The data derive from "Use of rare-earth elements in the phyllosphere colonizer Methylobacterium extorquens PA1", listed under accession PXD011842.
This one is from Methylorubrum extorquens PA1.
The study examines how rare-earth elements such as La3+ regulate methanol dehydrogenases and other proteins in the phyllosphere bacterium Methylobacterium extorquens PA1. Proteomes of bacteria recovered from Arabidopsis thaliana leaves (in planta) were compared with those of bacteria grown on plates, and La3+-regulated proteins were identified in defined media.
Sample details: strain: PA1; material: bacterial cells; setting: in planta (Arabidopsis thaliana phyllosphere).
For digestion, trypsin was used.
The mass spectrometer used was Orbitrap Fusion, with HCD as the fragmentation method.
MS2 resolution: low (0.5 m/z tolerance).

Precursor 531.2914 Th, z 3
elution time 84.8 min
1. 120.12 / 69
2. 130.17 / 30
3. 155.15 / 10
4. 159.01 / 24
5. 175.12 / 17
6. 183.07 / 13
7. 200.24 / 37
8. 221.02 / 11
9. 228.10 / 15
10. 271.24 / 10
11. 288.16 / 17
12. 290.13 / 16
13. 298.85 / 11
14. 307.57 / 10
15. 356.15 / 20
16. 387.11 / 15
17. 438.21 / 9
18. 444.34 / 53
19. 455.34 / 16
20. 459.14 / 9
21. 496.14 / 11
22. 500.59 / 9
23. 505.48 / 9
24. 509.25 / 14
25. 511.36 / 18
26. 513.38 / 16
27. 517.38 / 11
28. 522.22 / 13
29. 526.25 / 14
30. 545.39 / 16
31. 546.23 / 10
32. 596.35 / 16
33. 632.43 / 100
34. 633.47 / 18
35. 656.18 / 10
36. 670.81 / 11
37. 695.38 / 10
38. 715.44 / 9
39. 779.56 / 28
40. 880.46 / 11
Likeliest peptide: NLQVAWTFSTGVLR
Conf.: 0.99
Modifications: none | Monoisotopic mass: 1590.8518 Da | Mass error: +0.3 ppm | Intensity explained: 64% | Bonds covered: 11 of 13 | Neutral mass: 1590.852 Da | Order taken from the database: N1-L2, G11-V12
What each peak is: 632.43 y6 | 120.12 F immonium | 444.34 y4 | 200.24 a2 | 779.56 y7 | 159.01 W immonium | 356.15 b3 | 633.47 y6 13C | 288.16 y2 | 175.12 y1 | 455.34 b4 | 545.39 y5 | 228.10 b2 | 509.25 b5-NH3 | 526.25 b5 | 880.46 y8 | 695.38 b6-NH3 | 438.21 b4-NH3